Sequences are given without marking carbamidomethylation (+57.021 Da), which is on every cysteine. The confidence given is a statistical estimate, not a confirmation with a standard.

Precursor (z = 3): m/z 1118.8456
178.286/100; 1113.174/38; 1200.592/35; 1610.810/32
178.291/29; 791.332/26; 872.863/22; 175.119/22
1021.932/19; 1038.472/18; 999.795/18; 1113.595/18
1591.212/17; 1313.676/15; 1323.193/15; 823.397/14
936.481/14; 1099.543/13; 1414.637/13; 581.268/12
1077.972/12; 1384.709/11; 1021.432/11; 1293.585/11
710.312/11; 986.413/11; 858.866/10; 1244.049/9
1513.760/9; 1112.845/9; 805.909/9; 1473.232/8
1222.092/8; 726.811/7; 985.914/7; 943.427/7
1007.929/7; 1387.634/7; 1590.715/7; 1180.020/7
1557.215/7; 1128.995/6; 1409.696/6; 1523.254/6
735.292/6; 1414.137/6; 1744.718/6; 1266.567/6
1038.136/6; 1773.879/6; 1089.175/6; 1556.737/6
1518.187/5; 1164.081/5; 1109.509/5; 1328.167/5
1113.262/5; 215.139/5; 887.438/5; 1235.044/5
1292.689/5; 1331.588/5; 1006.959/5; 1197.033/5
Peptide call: IEDGINQVQCSVAEYPEAITYLLEQYDR plus a calcium ion in place of two protons (+37.947 Da), site not determined [90%]
Protein: RNA polymerase sigma factor RpoD (rpoD, P00579)
Residues: 123-150
Species: Escherichia coli
Observed mass: 3353.515 Da
Peak annotations: 1113.174 precursor-NH3+++; 1200.592 y(9); 1610.810 y(13); 175.119 y(1); 1038.472 y(26)+++ M+1; 999.795 y(25)+++; 1313.676 y(10); 823.397 y(6); 936.481 y(7); 1099.543 y(8); 1414.637 y(23)++ M+1; 581.268 y(4); 1384.709 y(11); 710.312 y(5); 1513.760 y(12); 1112.845 precursor-H2O+++; 805.909 y(13)++; 1414.137 y(23)++; 1744.718 b(15); 1038.136 y(26)+++; 1773.879 y(14); 215.139 a(2); 887.438 y(14)++; 1235.044 y(20)-NH3++

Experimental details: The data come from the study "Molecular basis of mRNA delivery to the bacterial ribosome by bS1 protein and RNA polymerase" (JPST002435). The material is from Escherichia coli. Sample details: fraction: peptide SEC fraction 6. Peptides were generated by digestion with trypsin. These are HCD spectra acquired on Orbitrap Fusion Lumos.